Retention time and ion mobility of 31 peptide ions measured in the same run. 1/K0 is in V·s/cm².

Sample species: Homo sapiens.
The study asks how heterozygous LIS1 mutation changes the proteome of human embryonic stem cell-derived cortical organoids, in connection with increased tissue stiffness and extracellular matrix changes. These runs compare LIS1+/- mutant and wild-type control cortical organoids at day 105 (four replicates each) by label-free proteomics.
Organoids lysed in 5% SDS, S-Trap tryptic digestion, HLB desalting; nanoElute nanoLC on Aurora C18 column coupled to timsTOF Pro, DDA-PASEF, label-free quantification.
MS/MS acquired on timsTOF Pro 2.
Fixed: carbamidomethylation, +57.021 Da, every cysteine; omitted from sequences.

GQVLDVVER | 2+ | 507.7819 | 33.3 min | 0.809
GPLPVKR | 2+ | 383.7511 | 7.9 min | 0.720
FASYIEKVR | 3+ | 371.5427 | 26.5 min | 0.725
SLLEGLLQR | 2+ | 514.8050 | 60.4 min | 0.833
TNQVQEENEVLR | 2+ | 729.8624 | 24.0 min | 0.924
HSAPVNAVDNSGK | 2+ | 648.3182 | 7.2 min | 0.896
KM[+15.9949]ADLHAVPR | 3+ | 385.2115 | 8.7 min | 0.745
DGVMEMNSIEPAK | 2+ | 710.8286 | 44.7 min | 0.945
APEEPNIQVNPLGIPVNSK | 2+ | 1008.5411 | 60.9 min | 1.102
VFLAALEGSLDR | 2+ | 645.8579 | 63.9 min | 0.928
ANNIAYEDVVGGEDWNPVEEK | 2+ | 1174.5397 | 61.5 min | 1.195
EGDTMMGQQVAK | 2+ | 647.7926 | 19.8 min | 0.899
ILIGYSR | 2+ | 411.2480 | 29.9 min | 0.764
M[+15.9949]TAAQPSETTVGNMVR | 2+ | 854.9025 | 32.3 min | 1.014
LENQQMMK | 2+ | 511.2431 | 11.1 min | 0.816
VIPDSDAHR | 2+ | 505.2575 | 6.6 min | 0.809
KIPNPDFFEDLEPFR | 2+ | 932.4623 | 78.9 min | 1.102
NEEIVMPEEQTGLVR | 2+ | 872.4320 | 50.9 min | 1.034
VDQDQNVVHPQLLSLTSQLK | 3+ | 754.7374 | 59.5 min | 0.897
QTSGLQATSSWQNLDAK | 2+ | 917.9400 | 44.0 min | 1.066
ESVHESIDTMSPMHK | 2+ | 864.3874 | 26.7 min | 1.051
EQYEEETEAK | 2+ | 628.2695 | 9.4 min | 0.892
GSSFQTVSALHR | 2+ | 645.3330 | 24.1 min | 0.912
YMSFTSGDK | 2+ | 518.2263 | 22.7 min | 0.821
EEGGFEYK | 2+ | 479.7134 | 16.7 min | 0.779
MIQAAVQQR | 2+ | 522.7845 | 15.5 min | 0.827
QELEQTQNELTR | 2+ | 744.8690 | 24.4 min | 0.930
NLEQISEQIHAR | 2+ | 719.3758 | 34.1 min | 0.994
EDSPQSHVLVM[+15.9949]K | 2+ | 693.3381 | 16.0 min | 0.944
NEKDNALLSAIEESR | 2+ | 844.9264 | 48.9 min | 1.031
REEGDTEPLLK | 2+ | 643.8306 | 17.1 min | 0.891